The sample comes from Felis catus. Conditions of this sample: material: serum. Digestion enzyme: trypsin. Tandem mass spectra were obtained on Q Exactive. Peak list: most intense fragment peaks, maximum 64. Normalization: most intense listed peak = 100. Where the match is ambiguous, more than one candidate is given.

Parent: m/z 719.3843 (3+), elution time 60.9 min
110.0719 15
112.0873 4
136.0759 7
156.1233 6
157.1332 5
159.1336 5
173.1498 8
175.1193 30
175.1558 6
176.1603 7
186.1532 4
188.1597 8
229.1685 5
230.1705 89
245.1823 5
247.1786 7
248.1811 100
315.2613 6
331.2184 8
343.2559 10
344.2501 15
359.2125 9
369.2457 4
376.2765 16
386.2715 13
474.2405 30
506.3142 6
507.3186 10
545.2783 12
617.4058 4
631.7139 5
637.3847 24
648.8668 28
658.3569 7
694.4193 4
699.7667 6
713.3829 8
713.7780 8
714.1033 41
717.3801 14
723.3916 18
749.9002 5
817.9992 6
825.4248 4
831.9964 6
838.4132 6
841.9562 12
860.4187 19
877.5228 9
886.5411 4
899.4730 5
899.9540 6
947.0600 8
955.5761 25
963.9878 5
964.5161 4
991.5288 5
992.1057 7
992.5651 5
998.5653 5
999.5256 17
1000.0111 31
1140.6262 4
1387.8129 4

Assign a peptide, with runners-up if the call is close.
[TMT6plex]-EDALSDTK[TMT6plex]DSEMK[TMT6plex]
Probability: 0.99
Next best: none

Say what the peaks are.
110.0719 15 unassigned
112.0873 4 unassigned
136.0759 7 unassigned
156.1233 6 unassigned
157.1332 5 unassigned
159.1336 5 unassigned
173.1498 8 unassigned
175.1193 30 unassigned
175.1558 6 unassigned
176.1603 7 unassigned
186.1532 4 unassigned
188.1597 8 unassigned
229.1685 5 unassigned
230.1705 89 tag ion
245.1823 5 unassigned
247.1786 7 unassigned
248.1811 100 unassigned
315.2613 6 unassigned
331.2184 8 a1
343.2559 10 unassigned
344.2501 15 unassigned
359.2125 9 b1
369.2457 4 unassigned
376.2765 16 y1
386.2715 13 unassigned
474.2405 30 b2
506.3142 6 unassigned
507.3186 10 y2
545.2783 12 b3
617.4058 4 unassigned
631.7139 5 unassigned
637.3847 24 unassigned
648.8668 28 y7²⁺
658.3569 7 b4
694.4193 4 unassigned
699.7667 6 unassigned
713.3829 8 precursor-H2O³⁺
713.7780 8 unassigned
714.1033 41 unassigned
717.3801 14 b9²⁺
723.3916 18 y4
749.9002 5 y9²⁺
817.9992 6 unassigned
825.4248 4 b11²⁺
831.9964 6 unassigned
838.4132 6 y5
841.9562 12 y11²⁺
860.4187 19 b6
877.5228 9 unassigned
886.5411 4 unassigned
899.4730 5 y12²⁺
899.9540 6 unassigned
947.0600 8 unassigned
955.5761 25 unassigned
963.9878 5 unassigned
964.5161 4 unassigned
991.5288 5 unassigned
992.1057 7 unassigned
992.5651 5 unassigned
998.5653 5 unassigned
999.5256 17 unassigned
1000.0111 31 unassigned
1140.6262 4 unassigned
1387.8129 4 unassigned